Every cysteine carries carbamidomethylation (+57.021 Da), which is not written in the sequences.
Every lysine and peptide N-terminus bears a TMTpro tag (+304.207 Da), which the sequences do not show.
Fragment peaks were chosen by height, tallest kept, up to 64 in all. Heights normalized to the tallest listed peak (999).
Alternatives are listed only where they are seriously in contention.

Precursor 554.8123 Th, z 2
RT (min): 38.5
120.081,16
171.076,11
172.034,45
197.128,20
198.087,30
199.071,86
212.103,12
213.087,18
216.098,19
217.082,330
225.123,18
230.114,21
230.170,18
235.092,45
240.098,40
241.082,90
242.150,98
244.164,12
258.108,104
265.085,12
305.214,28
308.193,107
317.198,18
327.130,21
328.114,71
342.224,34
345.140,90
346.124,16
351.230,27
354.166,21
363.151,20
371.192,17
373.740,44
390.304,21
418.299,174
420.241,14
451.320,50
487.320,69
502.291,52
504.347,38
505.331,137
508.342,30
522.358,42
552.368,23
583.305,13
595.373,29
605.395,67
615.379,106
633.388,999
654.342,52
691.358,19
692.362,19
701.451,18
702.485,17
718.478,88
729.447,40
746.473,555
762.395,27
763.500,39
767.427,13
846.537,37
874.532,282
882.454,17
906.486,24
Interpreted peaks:
mz,ion
198.09,int(SQ-H2O)
216.10,int(SQ)
217.08,y2-H2O
230.11,int(QE-CO)
235.09,y2
240.10,int(QE-H2O)
242.15,int(QL)
258.11,int(QE)
305.21,cleaved tag
345.14,y3-H2O
346.12,y3-NH3
363.15,y3
371.19,int(LQE)
390.30,a1
418.30,b1
487.32,b2-H2O
505.33,b2
605.40,a3
615.38,b3-H2O
633.39,b3
718.48,a4
729.45,b4-NH3
746.47,b4
846.54,a5
874.53,b5
Suggested sequence: LSQLQES
Match confidence: almost certain
Calculated monoisotopic mass: 1107.6096 Da
Precursor error: +0.4 ppm
Intensity explained: 74%
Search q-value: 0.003
Protein's organism: Mus musculus
Observed mass: 1107.610 Da
Stretches of unproven order: E6-S7

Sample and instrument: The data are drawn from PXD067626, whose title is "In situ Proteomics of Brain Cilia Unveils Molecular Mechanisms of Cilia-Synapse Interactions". Organism: Mus musculus. Sample conditions: extract: streptavidin-enriched biotinylated proteins; fraction: fraction 3. Proteins were digested with trypsin. Fragmentation type: HCD.